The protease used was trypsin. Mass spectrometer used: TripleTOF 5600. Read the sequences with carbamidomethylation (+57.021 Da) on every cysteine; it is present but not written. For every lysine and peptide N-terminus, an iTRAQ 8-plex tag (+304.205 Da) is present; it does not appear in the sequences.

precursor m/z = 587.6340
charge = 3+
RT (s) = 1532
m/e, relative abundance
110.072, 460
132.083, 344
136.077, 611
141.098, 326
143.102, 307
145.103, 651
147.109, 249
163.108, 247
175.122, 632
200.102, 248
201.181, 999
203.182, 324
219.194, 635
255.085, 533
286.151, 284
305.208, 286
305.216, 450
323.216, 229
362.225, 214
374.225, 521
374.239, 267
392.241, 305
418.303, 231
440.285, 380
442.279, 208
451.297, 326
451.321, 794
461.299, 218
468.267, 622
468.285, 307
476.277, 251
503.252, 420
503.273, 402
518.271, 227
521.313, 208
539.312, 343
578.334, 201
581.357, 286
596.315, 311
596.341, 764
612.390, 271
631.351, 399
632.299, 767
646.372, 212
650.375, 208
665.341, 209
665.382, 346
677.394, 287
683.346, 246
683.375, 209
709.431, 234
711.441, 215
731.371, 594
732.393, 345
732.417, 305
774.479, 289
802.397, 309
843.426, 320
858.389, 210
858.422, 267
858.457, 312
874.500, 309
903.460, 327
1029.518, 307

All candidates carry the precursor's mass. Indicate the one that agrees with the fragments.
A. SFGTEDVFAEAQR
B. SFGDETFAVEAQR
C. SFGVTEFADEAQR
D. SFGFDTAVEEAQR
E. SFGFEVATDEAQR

Option D.

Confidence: 99%
Fragment annotation: y1 (175.122); y2-17 (286.151); cleaved tag (305.216); y3 (374.225); b1 (392.241); y4 (503.252); b2-18 (521.313); b2 (539.312); b3-18 (578.334); b3 (596.341); y5 (632.299); y6 (731.371); y7 (802.397); b5 (858.422); y8 (903.460)